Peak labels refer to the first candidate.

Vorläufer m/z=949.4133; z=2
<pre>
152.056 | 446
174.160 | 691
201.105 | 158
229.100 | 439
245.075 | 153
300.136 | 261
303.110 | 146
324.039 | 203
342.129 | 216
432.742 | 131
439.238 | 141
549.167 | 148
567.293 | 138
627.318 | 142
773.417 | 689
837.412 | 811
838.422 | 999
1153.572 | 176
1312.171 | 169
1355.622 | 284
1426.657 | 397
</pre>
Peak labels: 245.075 -> b2, 342.129 -> b3, 773.417 -> y7-64, 837.412 -> y7
Interpretation: DEPMASDSEVPFGELM[Oxidation]K
Conf.: weak, 60%
Runners-up: another sequence or form [weak, 40%]

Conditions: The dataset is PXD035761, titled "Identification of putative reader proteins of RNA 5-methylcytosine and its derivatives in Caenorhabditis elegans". Species: Caenorhabditis elegans. Recorded for this sample: material: whole worm lysate, RNA bait pulldown; time: gravid adult; medium: NGM plates with E. coli HB101. Enzyme: trypsin. Instrument of acquisition: Q Exactive. The peak lists were processed by MaxQuant, which moves fragments of known charge to their 1+ m/z.